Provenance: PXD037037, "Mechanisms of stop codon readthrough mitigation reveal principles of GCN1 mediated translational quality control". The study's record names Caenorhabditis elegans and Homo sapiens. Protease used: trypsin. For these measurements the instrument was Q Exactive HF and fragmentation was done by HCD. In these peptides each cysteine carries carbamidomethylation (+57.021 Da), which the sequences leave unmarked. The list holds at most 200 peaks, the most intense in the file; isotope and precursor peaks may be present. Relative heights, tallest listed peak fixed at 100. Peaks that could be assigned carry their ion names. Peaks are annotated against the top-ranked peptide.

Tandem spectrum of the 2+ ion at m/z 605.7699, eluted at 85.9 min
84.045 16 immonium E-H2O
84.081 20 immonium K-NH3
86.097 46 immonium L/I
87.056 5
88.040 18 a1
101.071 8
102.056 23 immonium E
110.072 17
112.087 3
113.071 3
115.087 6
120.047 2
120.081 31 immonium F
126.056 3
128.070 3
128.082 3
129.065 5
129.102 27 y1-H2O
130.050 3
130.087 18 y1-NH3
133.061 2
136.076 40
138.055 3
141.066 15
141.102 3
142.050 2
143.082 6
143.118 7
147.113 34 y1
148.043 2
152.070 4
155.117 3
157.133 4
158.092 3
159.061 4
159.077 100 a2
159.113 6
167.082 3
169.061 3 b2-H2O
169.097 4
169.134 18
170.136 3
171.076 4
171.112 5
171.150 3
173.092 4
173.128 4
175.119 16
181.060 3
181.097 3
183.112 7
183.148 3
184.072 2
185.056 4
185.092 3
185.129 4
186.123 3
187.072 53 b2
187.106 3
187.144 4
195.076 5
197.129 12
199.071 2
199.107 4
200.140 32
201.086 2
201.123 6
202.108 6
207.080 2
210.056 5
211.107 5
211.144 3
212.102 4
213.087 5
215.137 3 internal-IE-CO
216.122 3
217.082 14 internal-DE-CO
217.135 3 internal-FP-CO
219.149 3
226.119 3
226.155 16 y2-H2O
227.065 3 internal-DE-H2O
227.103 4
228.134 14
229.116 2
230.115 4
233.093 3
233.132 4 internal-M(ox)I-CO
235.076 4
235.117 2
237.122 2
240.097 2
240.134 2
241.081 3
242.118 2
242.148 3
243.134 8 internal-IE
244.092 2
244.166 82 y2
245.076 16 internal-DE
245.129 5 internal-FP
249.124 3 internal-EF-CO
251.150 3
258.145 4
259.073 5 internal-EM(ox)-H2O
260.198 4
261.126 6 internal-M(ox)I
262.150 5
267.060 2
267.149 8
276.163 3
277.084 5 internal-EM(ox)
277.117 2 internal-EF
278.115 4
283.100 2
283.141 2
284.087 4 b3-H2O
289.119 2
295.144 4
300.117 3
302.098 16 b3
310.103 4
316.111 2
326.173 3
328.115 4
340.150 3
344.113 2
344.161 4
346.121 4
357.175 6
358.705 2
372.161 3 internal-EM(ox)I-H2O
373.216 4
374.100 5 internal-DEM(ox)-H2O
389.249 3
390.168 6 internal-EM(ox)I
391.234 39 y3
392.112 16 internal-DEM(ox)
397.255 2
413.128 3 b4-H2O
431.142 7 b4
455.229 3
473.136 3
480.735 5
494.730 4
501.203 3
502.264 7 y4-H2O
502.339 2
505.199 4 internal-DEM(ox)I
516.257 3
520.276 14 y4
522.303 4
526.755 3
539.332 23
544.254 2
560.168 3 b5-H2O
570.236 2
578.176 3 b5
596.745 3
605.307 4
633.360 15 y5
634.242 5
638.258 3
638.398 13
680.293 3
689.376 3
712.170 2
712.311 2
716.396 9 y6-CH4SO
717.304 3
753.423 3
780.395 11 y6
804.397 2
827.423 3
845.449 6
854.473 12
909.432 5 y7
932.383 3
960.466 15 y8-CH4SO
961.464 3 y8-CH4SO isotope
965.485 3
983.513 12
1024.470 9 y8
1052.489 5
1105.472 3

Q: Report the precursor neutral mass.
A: 1209.525 Da, obtained as 2 × (m/z − 1.00728).

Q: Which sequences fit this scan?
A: DADEM(ox)IEFPK
Estimated probability: 0.99
Could also be: none